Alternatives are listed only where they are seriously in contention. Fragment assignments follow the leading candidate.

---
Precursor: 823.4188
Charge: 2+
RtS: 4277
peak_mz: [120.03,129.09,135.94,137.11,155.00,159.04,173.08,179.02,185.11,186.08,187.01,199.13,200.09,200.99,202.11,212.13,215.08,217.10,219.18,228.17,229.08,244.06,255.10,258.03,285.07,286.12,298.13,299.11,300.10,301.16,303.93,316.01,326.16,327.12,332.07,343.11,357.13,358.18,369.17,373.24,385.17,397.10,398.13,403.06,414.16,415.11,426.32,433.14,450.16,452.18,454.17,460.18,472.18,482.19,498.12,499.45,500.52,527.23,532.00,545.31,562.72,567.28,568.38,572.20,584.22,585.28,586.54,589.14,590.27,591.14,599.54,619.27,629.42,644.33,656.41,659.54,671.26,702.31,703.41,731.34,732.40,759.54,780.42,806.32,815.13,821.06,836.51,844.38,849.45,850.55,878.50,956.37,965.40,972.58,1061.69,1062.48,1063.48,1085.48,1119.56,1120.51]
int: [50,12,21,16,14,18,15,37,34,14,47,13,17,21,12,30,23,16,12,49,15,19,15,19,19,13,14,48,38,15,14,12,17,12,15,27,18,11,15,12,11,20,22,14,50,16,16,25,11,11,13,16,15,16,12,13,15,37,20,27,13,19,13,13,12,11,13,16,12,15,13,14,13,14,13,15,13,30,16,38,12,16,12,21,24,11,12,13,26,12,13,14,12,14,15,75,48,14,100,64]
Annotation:
155.00 → y1 +K[+8.0142]
212.13 → y2 +G
299.11 → y3 +S
398.13 → y4 +V
545.31 → y5 +F
731.34 → y7 +AD
878.50 → y8 +F
965.40 → y9 +S
1062.48 → y10 +P
1119.56 → y11 +G
187.01 → b2 +DA
414.16 → b4 +LN
527.23 → b5 +L
584.22 → b6 +G
397.10 → b4-17
567.28 → b6-17
159.04 → a2
120.03 → Imm-F
415.11 → b4 isotope
732.40 → y7 isotope
1063.48 → y10 isotope
1120.51 → y11 isotope
Interpretation: DALNLGPSFADFVSGK[+8.0142]
Posterior probability: 99%
Mass error: -0.5 ppm; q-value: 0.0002; Protein match: Lipoyl synthase, mitochondrial (LIP5, P32875); Location: 83-98; Taxon: Saccharomyces cerevisiae; Neutral mass: 1644.823 Da

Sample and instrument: The specimen is from Saccharomyces cerevisiae. Recorded for this sample: material: chromatin fraction. Enzyme: trypsin. For these measurements the instrument was Orbitrap Fusion and fragmentation was done by HCD. MS2 resolution: low (0.5 m/z tolerance).